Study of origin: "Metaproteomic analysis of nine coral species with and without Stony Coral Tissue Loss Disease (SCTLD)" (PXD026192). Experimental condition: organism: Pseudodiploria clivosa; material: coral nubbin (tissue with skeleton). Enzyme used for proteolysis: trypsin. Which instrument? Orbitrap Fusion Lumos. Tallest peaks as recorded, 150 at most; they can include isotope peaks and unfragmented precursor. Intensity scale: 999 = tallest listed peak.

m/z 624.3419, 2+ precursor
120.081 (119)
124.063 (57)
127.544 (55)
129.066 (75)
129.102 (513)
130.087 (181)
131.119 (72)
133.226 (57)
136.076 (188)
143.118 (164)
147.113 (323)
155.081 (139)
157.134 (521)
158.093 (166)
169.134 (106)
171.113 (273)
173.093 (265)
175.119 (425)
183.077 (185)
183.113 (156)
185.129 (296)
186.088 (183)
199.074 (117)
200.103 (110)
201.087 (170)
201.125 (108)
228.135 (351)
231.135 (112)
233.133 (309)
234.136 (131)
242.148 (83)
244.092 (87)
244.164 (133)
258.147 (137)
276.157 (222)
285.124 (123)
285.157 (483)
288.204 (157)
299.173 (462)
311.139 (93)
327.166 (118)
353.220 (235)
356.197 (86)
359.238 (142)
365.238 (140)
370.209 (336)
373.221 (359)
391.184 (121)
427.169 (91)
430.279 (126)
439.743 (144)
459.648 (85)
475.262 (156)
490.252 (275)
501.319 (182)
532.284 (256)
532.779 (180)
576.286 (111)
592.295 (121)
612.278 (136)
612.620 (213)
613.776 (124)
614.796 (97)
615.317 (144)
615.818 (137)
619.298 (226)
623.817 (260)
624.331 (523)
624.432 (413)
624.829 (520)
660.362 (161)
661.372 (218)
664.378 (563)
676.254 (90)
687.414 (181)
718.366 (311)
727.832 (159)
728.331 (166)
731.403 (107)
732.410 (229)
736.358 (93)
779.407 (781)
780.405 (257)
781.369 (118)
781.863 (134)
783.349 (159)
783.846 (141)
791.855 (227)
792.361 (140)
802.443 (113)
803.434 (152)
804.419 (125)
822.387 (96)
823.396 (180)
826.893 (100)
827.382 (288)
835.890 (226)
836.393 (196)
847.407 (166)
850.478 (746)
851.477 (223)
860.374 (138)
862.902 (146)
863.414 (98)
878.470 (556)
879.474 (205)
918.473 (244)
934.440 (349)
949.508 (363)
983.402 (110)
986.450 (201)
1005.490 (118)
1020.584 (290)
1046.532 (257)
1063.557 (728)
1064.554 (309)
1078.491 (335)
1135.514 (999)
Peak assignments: [(175.119, "y1 +R"), (373.221, "y3 +PT"), (501.319, "y4 +K"), (664.378, "y5 +Y"), (779.407, "y6 +D"), (878.470, "y7 +V"), (439.743, "y7++"), (949.508, "y8 +A"), (475.262, "y8++"), (1063.557, "y9 +N"), (532.284, "y9++"), (185.129, "b2 +AI"), (299.173, "b3 +N"), (370.209, "b4 +A"), (158.093, "y1-NH3"), (356.197, "y3-NH3"), (1046.532, "y9-NH3"), (157.134, "a2"), (285.157, "int(NAV)"), (136.076, "imm. Y"), (780.405, "y6 iso1"), (879.474, "y7 iso1"), (1064.554, "y9 iso1")]
Proposed sequence: AINAVDYKPTR
Estimated confidence: confident, 99%
Could also be: none close
Molecular formula: C55H90N16O17; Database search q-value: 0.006; Precursor neutral mass: 1246.669 Da; Stretches of unproven order: A1-I2, P9-T10